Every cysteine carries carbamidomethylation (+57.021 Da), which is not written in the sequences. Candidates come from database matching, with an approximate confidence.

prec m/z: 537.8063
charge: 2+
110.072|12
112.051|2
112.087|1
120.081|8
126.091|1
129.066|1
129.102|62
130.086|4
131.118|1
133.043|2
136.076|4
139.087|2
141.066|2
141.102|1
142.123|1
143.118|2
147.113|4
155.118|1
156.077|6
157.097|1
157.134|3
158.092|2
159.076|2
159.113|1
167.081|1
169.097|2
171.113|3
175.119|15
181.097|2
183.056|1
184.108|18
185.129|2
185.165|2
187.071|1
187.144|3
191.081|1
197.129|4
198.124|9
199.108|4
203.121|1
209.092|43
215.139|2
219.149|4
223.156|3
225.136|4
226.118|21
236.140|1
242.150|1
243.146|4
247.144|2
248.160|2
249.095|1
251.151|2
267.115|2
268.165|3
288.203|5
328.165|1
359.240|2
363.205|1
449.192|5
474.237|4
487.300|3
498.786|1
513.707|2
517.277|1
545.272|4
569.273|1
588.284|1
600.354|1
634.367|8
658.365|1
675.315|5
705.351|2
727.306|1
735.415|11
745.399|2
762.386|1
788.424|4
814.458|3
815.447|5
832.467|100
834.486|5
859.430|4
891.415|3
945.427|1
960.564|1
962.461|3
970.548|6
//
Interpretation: NKPTFQAIR, high
Modifications: none; Elemental formula: C48H79N15O13; Theoretical neutral mass: 1073.5982 Da; Precursor error: -0.1 ppm; Matched intensity: 41%; Backbone bonds with an ion: 8 of 8; Neutral mass: 1073.598 Da; Specificity: one end was not made by the enzyme
Interpreted peaks: 112.087: imm R-NH3 | 120.081: imm F | 158.092: y1-NH3 | 175.119: y1 | 225.136: b2-H2O | 226.118: b2-NH3 | 243.146: b2 | 288.203: y2 | 359.240: y3 | 474.237: int PTFQ | 487.300: y4 | 545.272: int PTFQA | 634.367: y5 | 735.415: y6 | 814.458: y7-H2O | 815.447: y7-NH3 | 832.467: y7 | 960.564: y8

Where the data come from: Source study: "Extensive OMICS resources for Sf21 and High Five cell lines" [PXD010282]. Species listed for the study: Spodoptera frugiperda and Trichoplusia ni. Digest: trypsin. Where isotope peaks gave a fragment's charge, it was converted to its singly charged m/z.